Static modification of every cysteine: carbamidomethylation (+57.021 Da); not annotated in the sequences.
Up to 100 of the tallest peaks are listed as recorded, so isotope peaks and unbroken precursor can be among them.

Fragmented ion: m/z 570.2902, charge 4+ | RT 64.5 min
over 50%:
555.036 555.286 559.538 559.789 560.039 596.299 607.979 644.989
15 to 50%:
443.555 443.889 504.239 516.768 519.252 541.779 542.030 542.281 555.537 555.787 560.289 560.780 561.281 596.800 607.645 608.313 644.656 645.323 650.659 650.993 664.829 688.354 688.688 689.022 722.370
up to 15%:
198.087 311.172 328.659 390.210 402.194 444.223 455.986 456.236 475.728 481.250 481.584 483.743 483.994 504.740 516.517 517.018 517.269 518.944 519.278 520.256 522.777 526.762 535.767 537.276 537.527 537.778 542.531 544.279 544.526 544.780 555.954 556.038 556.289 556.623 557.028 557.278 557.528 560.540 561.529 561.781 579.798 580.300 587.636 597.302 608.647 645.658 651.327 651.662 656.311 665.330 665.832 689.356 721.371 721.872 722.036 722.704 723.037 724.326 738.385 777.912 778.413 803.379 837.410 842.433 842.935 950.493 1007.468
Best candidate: [Carbamyl]-ATIEHEILHALGFFHEQSR
Chance of being right: 0.65
Observed mass: 2277.132 Da
Assignments: y(10)²⁺ 596.30 | y(15)³⁺ M+1 607.98 | y(15)³⁺ 607.65 | y(18)⁴⁺ M+1 542.03 | y(11)³⁺ 443.56 | y(10)²⁺ M+1 596.80 | y(4) 519.25 | y(9)²⁺ 560.78 | y(11)³⁺ M+1 443.89 | y(15)³⁺ M+2 608.31 | y(8)²⁺ 504.24 | y(17)³⁺ M+1 688.69 | y(18)⁴⁺ 541.78 | y(11)²⁺ 664.83 | y(18)⁴⁺ M+2 542.28 | y(17)³⁺ 688.35 | y(17)⁴⁺ M+1 516.77 | y(18)³⁺ M+1 722.37 | y(16)³⁺ 650.66 | y(16)³⁺ M+1 650.99 | y(17)³⁺ M+2 689.02 | y(9)²⁺ M+1 561.28 | y(17)⁴⁺ 516.52 | y(8)²⁺ M+1 504.74 | y(11)²⁺ M+1 665.33 | y(18)³⁺ M+2 722.70 | y(18)³⁺ 722.04 | b(9)²⁺ 544.28 | y(16)³⁺ M+2 651.33 | y(17)⁴⁺ M+2 517.02 | y(10)²⁺ M+2 597.30 | y(18)⁴⁺ M+3 542.53 | y(5) 656.31 | y(15)³⁺ M+3 608.65 | y(9)²⁺ M+2 561.78 | y(11)³⁺ M+2 444.22 | y(3) 390.21 | y(13)³⁺ 518.94 | y(5)²⁺ 328.66 | y(13)³⁺ M+1 519.28 | b(8) 950.49 | y(17)³⁺ M+3 689.36 | b(9)²⁺ M+1 544.78 | b(10)²⁺ 579.80 | y(4) M+1 520.26 | y(12)²⁺ 721.37 | y(11)²⁺ M+2 665.83 | y(14)²⁺ M+1 842.94 | y(12)²⁺ M+1 721.87 | y(17)⁴⁺ M+3 517.27 | b(3)-H2O 311.17 | y(13)²⁺ 777.91 | y(18)³⁺ M+3 723.04 | y(6) 803.38 | b(7) 837.41 | y(12)³⁺ M+1 481.58 | y(6)²⁺ 402.19 | y(16)³⁺ M+3 651.66 | y(14)²⁺ 842.43 | b(10)²⁺ M+1 580.30 | b(6) 724.33 | b(2)-H2O 198.09 | y(13)²⁺ M+1 778.41 | y(8) 1007.47 | y(12)³⁺ 481.25 | y(7)²⁺ 475.73 | b(13)²⁺ 738.39

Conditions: Taxonomy: Mus musculus. Sample details: genotype: humanized sickle cell disease (Townes); material: urinary exosomes. Digest: trypsin. Fragmentation: CID; instrument: LTQ Orbitrap.